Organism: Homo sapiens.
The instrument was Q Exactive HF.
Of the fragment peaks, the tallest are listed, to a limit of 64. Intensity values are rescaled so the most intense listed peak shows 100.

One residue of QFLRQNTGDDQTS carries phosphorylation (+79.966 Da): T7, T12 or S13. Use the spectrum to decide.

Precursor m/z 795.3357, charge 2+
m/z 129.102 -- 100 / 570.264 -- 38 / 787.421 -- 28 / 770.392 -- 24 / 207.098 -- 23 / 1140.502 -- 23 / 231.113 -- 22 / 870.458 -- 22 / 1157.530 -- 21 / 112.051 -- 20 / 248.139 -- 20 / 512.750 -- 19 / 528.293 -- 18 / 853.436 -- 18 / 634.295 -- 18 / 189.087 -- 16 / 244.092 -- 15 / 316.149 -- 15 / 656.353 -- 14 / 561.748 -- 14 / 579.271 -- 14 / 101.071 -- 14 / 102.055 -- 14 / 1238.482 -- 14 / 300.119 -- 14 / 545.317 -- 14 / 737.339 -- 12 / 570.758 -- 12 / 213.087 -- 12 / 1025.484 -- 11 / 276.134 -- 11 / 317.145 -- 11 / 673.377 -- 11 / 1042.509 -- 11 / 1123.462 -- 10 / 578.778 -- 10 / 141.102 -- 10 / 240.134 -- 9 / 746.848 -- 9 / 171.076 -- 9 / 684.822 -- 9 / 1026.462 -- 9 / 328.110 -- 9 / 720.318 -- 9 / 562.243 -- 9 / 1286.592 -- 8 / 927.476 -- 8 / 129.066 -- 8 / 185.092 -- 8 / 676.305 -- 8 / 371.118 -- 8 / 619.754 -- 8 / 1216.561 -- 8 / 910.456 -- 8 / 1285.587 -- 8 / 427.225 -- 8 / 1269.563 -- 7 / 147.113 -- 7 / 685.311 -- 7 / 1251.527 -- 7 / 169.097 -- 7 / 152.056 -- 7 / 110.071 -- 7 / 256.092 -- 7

A fit to y2 at 207.098 and b9 at 1140.502 is obtained with T7 and not with T12. Ion(s) y2 at 207.098 and b9 at 1140.502: match for T7, no match for S13. The modified site is T7, giving QFLRQNT(+79.97)GDDQTS.

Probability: 99%
Peak annotations: [(101.071, "a1"), (189.087, "y2-18"), (207.098, "y2"), (244.092, "int(DQ)"), (248.139, "a2"), (276.134, "b2"), (317.145, "y3-18"), (528.293, "b4-17"), (545.317, "b4"), (561.748, "b9-18(2+)"), (562.243, "b9-18(2+) isotope"), (579.271, "b10-98(2+)"), (619.754, "b10-17(2+)"), (656.353, "b5-17"), (673.377, "b5"), (770.392, "b6-17"), (787.421, "b6"), (870.458, "b7-98"), (927.476, "b8-98"), (1042.509, "b9-98"), (1123.462, "b9-17"), (1140.502, "b9"), (1157.530, "b10-98"), (1216.561, "y11-98"), (1238.482, "b10-17"), (1285.587, "b11-98"), (1286.592, "b11-98 isotope")]